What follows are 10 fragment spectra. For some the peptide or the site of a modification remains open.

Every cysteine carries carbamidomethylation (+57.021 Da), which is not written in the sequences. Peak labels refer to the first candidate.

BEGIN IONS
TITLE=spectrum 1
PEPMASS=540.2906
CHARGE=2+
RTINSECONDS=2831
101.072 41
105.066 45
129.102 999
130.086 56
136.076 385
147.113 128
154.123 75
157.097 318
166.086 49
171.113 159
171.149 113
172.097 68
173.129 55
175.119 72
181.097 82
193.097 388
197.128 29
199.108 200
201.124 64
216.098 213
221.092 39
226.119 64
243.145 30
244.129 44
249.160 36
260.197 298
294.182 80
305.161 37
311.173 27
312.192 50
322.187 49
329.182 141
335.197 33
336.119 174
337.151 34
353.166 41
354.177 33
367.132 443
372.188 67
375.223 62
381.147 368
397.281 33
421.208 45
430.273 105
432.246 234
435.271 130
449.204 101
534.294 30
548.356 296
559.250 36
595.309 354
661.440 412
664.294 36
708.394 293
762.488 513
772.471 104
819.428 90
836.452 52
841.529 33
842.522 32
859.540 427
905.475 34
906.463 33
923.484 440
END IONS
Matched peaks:
- 147.113: y1 +K
- 260.197: y2 +L
- 375.223: y3 +D
- 432.246: y4 +G
- 595.309: y5 +Y
- 708.394: y6 +L
- 836.452: y7 +Q
- 923.484: y8 +S
- 157.097: b1 +[+43.0058]-I
- 244.129: b2 +S
- 372.188: b3 +Q
- 130.086: y1-NH3
- 819.428: y7-NH3
- 905.475: y8-H2O
- 906.463: y8-NH3
- 226.119: b2-H2O
- 354.177: b3-H2O
- 129.102: a1
- 193.097: internal YG-CO
- 216.098: internal SQ
- 221.092: internal YG
- 311.173: internal SQL-H2O
- 329.182: internal SQL
- 336.119: internal YGD
- 449.204: internal LYGD
- 101.072: Imm-Q
- 136.076: Imm-Y
Plausible peptides:
1) [+43.0058]-ISQLYGDLK (prob. 85%)
2) none of these (prob. 15%)
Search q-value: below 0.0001
Species: Mus musculus

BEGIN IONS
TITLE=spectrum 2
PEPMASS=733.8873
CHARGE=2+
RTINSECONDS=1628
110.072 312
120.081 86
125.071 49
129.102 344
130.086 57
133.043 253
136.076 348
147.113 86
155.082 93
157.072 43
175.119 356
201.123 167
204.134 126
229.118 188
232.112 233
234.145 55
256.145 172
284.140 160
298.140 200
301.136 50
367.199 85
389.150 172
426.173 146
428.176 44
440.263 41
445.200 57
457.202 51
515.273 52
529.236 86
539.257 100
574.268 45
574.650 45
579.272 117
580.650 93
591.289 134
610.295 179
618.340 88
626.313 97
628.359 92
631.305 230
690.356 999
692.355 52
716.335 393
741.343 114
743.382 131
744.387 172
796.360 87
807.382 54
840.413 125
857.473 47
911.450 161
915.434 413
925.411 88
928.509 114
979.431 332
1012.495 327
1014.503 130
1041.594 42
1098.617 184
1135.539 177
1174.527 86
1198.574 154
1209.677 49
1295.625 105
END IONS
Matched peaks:
- 147.113: y1 +K
- 234.145: y2 +S
- 631.305: y6
- 744.387: y7 +L
- 857.473: y8 +I
- 928.509: y9 +A
- 1041.594: y10 +L
- 1098.617: y11 +G
- 618.340: y12++ +H
- 426.173: b4
- 539.257: b5 +L
- 610.295: b6 +A
- 129.102: y1-H2O
- 130.086: y1-NH3
- 110.072: Imm-H
Plausible peptides:
1) [+43.0058]-STHGLAILGPENSK (prob. 70%)
2) none of these (prob. 30%)

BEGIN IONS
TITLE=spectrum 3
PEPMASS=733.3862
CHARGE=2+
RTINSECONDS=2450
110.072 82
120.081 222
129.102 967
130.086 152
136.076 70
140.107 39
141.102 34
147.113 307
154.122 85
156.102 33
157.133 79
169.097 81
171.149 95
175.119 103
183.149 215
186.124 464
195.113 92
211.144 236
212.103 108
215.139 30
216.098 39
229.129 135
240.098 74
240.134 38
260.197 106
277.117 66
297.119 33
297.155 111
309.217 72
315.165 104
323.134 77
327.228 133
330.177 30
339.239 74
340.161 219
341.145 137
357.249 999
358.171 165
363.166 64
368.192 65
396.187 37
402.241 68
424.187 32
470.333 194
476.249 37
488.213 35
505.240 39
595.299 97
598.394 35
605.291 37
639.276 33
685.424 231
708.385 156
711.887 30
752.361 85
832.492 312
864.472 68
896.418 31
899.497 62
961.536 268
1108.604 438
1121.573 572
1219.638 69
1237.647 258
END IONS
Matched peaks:
- 147.113: y1 +K
- 260.197: y2 +L
- 357.249: y3 +P
- 470.333: y4 +L
- 598.394: y5 +Q
- 685.424: y6 +S
- 832.492: y7 +F
- 961.536: y8 +E
- 1108.604: y9 +F
- 1237.647: y10 +E
- 229.129: b2 +[+43.0058]-GK
- 358.171: b3 +E
- 505.240: b4 +F
- 129.102: y1-H2O
- 130.086: y1-NH3
- 339.239: y3-H2O
- 1219.638: y10-H2O
- 212.103: b2-NH3
- 340.161: b3-H2O
- 341.145: b3-NH3
- 488.213: b4-NH3
- 330.177: a3
- 183.149: internal LP-CO
- 211.144: internal LP
- 216.098: internal SQ
- 277.117: internal EF
- 363.166: internal FSQ
- 424.187: internal FEF
- 476.249: internal FSQL
- 120.081: Imm-F
Plausible peptides:
1) [+43.0058]-GKEFEFSQLPLK (prob. 85%)
2) none of these (prob. 15%)
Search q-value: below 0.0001
Species: Mus musculus

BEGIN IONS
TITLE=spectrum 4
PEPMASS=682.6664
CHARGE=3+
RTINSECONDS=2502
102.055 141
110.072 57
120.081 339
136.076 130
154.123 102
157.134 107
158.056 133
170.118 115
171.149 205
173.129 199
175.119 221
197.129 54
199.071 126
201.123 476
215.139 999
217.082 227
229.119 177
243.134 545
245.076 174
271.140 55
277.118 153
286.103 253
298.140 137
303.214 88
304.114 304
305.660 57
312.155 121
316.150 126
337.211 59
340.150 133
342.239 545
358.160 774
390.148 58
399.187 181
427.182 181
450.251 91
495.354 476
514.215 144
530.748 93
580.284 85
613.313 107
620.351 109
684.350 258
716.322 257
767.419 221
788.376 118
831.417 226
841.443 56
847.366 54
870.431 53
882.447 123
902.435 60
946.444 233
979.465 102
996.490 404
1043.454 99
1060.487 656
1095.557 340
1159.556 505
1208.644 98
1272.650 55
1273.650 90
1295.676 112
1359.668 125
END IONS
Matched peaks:
- 450.251: y3 +M[+15.9949]K[+27.9949]K
- 613.313: y4 +Y
- 684.350: y5 +A
- 831.417: y6 +F
- 946.444: y7 +D
- 1060.487: y8 +N
- 530.748: y8++
- 1159.556: y9 +V
- 580.284: y9++
- 1272.650: y10 +I
- 1359.668: y11 +S
- 788.376: y13++ +SE
- 902.435: y15++ +DL
- 243.134: b2 +LE
- 358.160: b3 +D
- 620.351: y5-CH4SO
- 767.419: y6-CH4SO
- 882.447: y7-CH4SO
- 996.490: y8-CH4SO
- 1043.454: y8-NH3
- 1095.557: y9-CH4SO
- 1208.644: y10-CH4SO
- 1295.676: y11-CH4SO
- 870.431: y15-CH4SO++
- 340.150: b3-H2O
- 215.139: a2
- 173.129: internal LS-CO
- 201.123: internal LS
- 217.082: internal SE
- 229.119: internal DL
- 102.055: Imm-E
- 120.081: Imm-F
- 136.076: Imm-Y
Plausible peptides:
1) LEDLSESIVNDFAYM[+15.9949]K[+27.9949]K (prob. 60%)
2) none of these (prob. 40%)

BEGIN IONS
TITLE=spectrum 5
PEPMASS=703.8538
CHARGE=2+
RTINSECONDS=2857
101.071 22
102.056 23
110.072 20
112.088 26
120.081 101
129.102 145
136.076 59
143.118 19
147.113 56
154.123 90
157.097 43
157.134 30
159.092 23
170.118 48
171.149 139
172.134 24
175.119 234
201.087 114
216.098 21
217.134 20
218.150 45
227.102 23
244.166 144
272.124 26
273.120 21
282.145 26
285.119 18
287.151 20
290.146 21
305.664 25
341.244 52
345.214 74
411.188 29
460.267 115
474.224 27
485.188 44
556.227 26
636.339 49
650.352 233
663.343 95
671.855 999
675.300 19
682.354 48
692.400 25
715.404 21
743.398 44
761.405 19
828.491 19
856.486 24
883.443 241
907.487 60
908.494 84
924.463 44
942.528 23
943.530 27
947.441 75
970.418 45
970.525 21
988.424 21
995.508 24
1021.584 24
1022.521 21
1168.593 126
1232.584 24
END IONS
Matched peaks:
- 175.119: y1 +R
- 290.146: y2 +D
- 947.441: y7
- 474.224: y7++
- 157.097: b1 +[+43.0058]-L
- 460.267: b3 +FR
- 743.398: b5 +PW
- 856.486: b6 +L
- 970.525: b7 +N
- 1232.584: b9 +M[+15.9949]D
- 273.120: y2-NH3
- 883.443: y7-CH4SO
- 1168.593: b9-CH4SO
- 129.102: a1
- 715.404: a5
- 828.491: a6
- 942.528: a7
- 671.855: p-CH4SO++
- 112.088: Imm-R-NH3
- 120.081: Imm-F
- 159.092: Imm-W
- 943.530: a7 iso1
Plausible peptides:
1) [+43.0058]-LFRPWLNM[+15.9949]DR (prob. 85%)
2) none of these (prob. 15%)
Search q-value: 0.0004

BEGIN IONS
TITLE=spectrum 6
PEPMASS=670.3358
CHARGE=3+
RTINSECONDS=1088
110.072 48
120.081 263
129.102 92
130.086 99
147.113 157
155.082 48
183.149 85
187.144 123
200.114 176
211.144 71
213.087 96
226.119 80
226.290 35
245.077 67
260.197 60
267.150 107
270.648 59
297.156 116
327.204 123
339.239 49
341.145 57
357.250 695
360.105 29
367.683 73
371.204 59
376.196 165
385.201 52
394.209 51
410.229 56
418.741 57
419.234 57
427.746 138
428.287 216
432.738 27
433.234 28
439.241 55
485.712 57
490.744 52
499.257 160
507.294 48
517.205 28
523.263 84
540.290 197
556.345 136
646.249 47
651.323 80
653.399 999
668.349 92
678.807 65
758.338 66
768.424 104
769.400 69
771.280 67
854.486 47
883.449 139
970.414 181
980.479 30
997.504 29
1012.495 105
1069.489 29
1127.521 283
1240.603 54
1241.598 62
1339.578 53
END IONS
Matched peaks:
- 147.113: y1 +K
- 260.197: y2 +L
- 357.250: y3 +P
- 428.287: y4 +A
- 556.345: y6 +GA
- 653.399: y7 +P
- 327.204: y7++
- 768.424: y8 +D
- 883.449: y9 +D
- 1012.495: y10 +E
- 1127.521: y11 +D
- 1240.603: y12 +L
- 200.114: b1 +[+43.0058]-R
- 540.290: b4 +KPD
- 270.648: b4++
- 668.349: b5 +Q
- 769.400: b6 +T
- 385.201: b6++
- 997.504: b8 +LD
- 499.257: b8++
- 678.807: b11++ +EDD
- 129.102: y1-H2O
- 130.086: y1-NH3
- 339.239: y3-H2O
- 523.263: b4-NH3
- 651.323: b5-NH3
- 376.196: b6-H2O++
- 432.738: b7-H2O++
- 433.234: b7-NH3++
- 980.479: b8-NH3
- 490.744: b8-NH3++
- 1339.578: b11-NH3
- 155.082: internal PG
- 183.149: internal PL-CO
- 211.144: internal PL
- 213.087: internal PD
- 226.119: internal PGA
- 245.077: internal DE
- 297.156: internal PGAA
- 341.145: internal PDQ
- 360.105: internal DED
- 394.209: internal PGAAP
- 507.294: internal PGAAPL
- 1241.598: y12 iso1
Plausible peptides:
1) [+43.0058]-RKPDQTLDEDDPGAAPLK (prob. 90%)
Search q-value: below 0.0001
Species: Mus musculus

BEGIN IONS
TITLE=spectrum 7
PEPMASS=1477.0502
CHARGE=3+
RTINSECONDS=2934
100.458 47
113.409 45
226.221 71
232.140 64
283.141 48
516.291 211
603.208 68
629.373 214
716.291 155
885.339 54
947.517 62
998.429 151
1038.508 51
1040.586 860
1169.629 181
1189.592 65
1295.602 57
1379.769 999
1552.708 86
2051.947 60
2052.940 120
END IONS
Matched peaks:
- 232.140: y2 +GR
- 516.291: y5 +GQV
- 629.373: y6 +L
- 1040.586: y10
- 1169.629: y11 +E
- 1379.769: y13 +PL
- 1038.508: b8
- 1295.602: b10 +QE
- 1552.708: b12 +QE
- 2051.947: b18
- 283.141: internal PAN
- 603.208: internal PEM[+15.9949]DN
- 716.291: internal PEM[+15.9949]DNL
- 2052.940: b18 iso1
Plausible peptides:
1) SYVFYLHQQEQETQGAAAPANPEM[+15.9949]DNLPLEPNSILGQVGR via the M+1 peak (prob. 70%)
2) SYVFYLHQQEQETQGAAAPANPEM[+15.9949]DN[+0.9840]LPLEPNSILGQVGR (prob. 10%)
3) SYVFYLHQQEQETQGAAAPAN[+0.9840]PEM[+15.9949]DNLPLEPNSILGQVGR (prob. 10%)
Species: Mus musculus

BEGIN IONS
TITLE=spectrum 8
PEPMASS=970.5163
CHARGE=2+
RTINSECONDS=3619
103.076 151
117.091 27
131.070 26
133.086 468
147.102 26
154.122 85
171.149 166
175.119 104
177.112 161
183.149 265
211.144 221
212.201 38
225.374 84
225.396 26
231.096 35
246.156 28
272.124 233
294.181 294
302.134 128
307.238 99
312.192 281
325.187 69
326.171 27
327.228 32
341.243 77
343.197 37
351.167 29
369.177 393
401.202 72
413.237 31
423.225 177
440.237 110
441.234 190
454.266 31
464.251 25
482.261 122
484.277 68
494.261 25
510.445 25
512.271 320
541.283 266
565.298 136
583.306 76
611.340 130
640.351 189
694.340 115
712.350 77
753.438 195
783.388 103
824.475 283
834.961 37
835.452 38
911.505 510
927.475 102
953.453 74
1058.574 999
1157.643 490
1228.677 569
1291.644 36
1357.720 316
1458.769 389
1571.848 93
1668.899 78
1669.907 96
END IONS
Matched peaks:
- 175.119: y1 +R
- 246.156: y2 +A
- 440.237: y4 +GH
- 541.283: y5 +T
- 640.351: y6 +V
- 753.438: y7 +L
- 824.475: y8 +A
- 911.505: y9 +S
- 1058.574: y10 +F
- 1157.643: y11 +V
- 1228.677: y12 +A
- 1357.720: y13 +E
- 1458.769: y14 +T
- 1571.848: y15 +I
- 1668.899: y16 +P
- 834.961: y16++
- 272.124: b2 +[+43.0058]-DL
- 369.177: b3 +P
- 482.261: b4 +I
- 583.306: b5 +T
- 712.350: b6 +E
- 783.388: b7 +A
- 351.167: b3-H2O
- 464.251: b4-H2O
- 565.298: b5-H2O
- 694.340: b6-H2O
- 454.266: a4
- 183.149: internal LP-CO
- 211.144: internal LP
- 231.096: internal TE
- 294.181: internal PIT-H2O
- 302.134: internal TEA
- 312.192: internal PIT
- 401.202: internal TEAV
- 441.234: internal PITE
- 512.271: internal PITEA
- 611.340: internal PITEAV
- 1669.907: y16 iso1
Plausible peptides:
1) [+43.0058]-DLPITEAVFSALVTGHAR (prob. 85%)
2) none of these (prob. 15%)
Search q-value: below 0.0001
Species: Mus musculus

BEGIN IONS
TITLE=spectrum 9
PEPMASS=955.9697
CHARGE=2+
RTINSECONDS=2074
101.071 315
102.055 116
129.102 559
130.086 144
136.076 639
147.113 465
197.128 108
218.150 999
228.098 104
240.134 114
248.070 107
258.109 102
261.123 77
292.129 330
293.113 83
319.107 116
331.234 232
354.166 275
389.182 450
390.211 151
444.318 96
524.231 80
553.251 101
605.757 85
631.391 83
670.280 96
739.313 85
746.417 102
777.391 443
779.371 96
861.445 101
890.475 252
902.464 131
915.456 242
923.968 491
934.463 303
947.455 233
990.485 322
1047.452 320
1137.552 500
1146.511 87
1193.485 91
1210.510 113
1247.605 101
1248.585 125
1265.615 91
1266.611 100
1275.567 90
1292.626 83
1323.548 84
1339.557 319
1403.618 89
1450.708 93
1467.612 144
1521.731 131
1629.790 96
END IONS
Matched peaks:
- 147.113: y1 +K
- 218.150: y2 +A
- 331.234: y3 +I
- 444.318: y4 +L
- 1047.452: b8
- 524.231: b8++
- 1210.510: b9 +Y
- 605.757: b9++
- 1339.557: b10 +E
- 670.280: b10++
- 1467.612: b11 +Q
- 129.102: y1-H2O
- 130.086: y1-NH3
- 1521.731: y12-H2O
- 240.134: b2-H2O
- 1146.511: b9-CH4SO
- 1193.485: b9-NH3
- 1275.567: b10-CH4SO
- 1403.618: b11-CH4SO
- 1629.790: b13-CH4SO
- 923.968: p-CH4SO++
- 947.455: p-NH3++
- 101.071: Imm-Q
- 102.055: Imm-E
- 136.076: Imm-Y
Plausible peptides:
1) [+43.0058]-TLNDM[+15.9949]RQEYEQLIAK (prob. 65%)
2) none of these (prob. 35%)

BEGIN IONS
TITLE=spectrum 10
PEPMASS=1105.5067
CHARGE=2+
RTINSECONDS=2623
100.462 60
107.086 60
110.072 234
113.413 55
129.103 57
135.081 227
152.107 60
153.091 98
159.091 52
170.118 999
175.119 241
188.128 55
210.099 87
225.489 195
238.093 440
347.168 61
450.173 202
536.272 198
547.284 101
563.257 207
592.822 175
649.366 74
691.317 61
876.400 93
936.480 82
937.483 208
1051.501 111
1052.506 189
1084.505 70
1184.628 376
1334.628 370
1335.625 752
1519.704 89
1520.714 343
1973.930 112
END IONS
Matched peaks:
- 175.119: y1 +R
- 347.168: y3 +GD
- 547.284: y5 +SI
- 936.480: y8 +IFE
- 1051.501: y9 +D
- 1334.628: y12 +PAD
- 1519.704: y14 +GQ
- 238.093: b2 +[+43.0058]-GH
- 450.173: b4 +PD
- 563.257: b5 +L
- 691.317: b6 +Q
- 876.400: b8 +GQ
- 210.099: a2
- 110.072: Imm-H
Plausible peptides:
1) [+43.0058]-GHPDLQGQPADDIFESIGDR (prob. 85%)
2) none of these (prob. 15%)
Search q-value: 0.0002
Species: Mus musculus

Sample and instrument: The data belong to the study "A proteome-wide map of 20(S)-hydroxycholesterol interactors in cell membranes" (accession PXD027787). In terms of species, the sample is from Mus musculus. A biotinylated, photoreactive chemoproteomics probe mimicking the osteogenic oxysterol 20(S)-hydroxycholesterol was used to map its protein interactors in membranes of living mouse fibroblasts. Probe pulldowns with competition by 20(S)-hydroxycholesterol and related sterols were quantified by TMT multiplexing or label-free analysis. Recorded for this sample: strain: NIH3T3; material: cell lysate; extract: biotinylated 20(S)-hydroxycholesterol probe pulldown. The peptides come from proteins digested with trypsin. Fragmentation technique: HCD.